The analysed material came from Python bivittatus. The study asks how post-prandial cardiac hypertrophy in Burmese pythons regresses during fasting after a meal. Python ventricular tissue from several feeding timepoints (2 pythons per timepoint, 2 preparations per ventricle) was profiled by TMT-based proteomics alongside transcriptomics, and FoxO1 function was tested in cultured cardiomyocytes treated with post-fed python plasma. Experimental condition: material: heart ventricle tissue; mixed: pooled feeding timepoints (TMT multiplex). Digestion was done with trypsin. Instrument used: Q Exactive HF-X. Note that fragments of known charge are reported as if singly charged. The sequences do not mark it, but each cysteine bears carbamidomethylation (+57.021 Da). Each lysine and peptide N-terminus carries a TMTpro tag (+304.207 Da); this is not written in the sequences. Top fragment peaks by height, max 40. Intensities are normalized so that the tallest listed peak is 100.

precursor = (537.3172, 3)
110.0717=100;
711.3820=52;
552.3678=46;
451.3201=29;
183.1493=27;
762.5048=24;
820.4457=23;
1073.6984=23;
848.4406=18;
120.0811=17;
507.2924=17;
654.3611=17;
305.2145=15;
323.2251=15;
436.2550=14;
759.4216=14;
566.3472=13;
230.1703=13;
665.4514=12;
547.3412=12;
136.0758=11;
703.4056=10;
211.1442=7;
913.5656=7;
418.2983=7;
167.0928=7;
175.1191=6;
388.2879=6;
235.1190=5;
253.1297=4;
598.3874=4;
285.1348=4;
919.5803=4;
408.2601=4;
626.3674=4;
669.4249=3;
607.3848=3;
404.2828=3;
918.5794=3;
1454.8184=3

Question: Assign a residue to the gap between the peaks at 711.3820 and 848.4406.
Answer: Gap 137.0586: histidine (H), residue mass 137.0589.

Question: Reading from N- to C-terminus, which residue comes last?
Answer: K, lysine.

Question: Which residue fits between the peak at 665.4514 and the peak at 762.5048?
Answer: Delta = 97.0534; match: proline (P) (residue mass 97.0528).

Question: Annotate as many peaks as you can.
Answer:
451.32 → y1
552.37 → y2
665.45 → y3
762.50 → y4
436.26 → b1
507.29 → b2
654.36 → b3
711.38 → b4
848.44 → b5
408.26 → a1
626.37 → a3
820.45 → a5
183.15 → int. PI-CO
211.14 → int. PI
235.12 → int. HP
110.07 → immonium H
120.08 → immonium F
305.21 → intact tag

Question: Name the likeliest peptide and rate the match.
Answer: MAFGHPITK
Confidence: 99%

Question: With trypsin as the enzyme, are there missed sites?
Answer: Zero.

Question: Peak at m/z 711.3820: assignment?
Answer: For m/z 711.3820, the assignment is b4: the first 4 residues (MAFG), charge 1+.

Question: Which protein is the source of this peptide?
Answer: Short-chain specific acyl-CoA dehydrogenase, mitochondrial (ACADS, A0A9F5IRZ8), residues 264 to 272.

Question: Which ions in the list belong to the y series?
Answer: y1, y2, y3 and y4.